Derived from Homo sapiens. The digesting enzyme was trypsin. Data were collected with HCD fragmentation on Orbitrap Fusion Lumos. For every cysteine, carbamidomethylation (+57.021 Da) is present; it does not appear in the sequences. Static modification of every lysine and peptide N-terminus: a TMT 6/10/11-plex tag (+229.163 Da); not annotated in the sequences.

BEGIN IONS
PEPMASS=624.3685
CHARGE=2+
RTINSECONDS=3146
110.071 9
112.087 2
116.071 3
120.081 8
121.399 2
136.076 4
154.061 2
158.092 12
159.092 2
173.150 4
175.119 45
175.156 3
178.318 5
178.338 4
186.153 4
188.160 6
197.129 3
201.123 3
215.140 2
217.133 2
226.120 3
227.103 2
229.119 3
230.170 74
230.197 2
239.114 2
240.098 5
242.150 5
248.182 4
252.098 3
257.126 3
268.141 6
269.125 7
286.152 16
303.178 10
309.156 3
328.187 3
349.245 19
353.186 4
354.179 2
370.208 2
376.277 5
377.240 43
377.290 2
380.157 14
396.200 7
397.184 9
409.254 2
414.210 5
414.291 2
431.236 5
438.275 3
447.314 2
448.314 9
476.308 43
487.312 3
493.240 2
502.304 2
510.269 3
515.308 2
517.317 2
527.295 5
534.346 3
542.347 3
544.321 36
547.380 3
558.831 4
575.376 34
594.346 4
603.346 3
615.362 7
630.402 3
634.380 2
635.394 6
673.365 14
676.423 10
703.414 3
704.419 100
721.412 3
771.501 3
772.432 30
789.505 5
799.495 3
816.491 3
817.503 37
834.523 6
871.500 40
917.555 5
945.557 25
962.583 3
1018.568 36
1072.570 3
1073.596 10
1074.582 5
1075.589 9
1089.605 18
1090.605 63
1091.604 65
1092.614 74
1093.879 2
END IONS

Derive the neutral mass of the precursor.
In daltons, 1246.722, from (m/z − 1.00728) × 2.

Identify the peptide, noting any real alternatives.
#1 FVVELQQR 0.99

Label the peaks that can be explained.
imm. R-NH3 = 112.087; imm. F = 120.081; y1-NH3+ = 158.092; y1+ = 175.119; VE-CO internal = 201.123; VE internal = 229.119; intact tag = 230.170; LQ internal = 242.150; QQ internal = 257.126; y2-NH3+ = 286.152; y2+ = 303.178; VVE internal = 328.187; a1+ = 349.245; LQQ internal = 370.208; b1+ = 377.240; y3-NH3+ = 414.210; y3+ = 431.236; a2+ = 448.314; b2+ = 476.308; y4-NH3+ = 527.295; y4+ = 544.321; a3+ = 547.380; b3+ = 575.376; parent-H2O++ = 615.362; y5+ = 673.365; a4+ = 676.423; b4+ = 704.419; y6+ = 772.432; a5+ = 789.505; b5-H2O+ = 799.495; b5+ = 817.503; y7+ = 871.500; b6+ = 945.557

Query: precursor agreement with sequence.
We calculate m/z 624.3691, so the error is -1.0 ppm.

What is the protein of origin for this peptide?
Mitotic spindle assembly checkpoint protein MAD1 (MAD1L1, Q9Y6D9), residues 337 to 344.

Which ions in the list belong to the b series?
b1, b2, b3, b4, b5 and b6.